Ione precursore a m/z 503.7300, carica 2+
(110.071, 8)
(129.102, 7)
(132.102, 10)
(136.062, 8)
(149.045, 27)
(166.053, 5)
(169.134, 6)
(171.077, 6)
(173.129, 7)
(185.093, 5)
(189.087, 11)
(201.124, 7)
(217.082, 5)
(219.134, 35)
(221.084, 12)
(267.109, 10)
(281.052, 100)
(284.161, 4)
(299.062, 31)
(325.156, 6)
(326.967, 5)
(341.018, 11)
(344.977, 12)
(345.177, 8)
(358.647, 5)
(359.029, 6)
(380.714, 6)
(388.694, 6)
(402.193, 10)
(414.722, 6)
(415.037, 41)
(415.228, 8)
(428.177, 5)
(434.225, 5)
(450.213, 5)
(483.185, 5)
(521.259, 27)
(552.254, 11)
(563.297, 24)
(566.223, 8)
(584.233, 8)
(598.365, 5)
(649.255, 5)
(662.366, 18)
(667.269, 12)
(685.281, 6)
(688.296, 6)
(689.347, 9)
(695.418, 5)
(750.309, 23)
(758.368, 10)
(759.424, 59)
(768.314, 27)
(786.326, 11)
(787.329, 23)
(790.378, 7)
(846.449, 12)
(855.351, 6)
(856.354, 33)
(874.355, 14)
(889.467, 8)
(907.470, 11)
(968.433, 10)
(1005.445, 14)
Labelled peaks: 790.38 = y7; 217.08 = b2; 189.09 = a2
Top candidate: SENTKAPEM
Est. probability: 35%

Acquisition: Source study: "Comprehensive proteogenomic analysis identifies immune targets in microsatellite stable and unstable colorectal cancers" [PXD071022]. The sample originates from Homo sapiens. Experimental condition: material: primary tumor tissue (large intestine); clinical group: colorectal adenocarcinoma; extract: HLA class I peptides (W6/32 immunoprecipitation). The peptides under study were measured in the absence of a protease digestion step. Instrument | Orbitrap Ascend.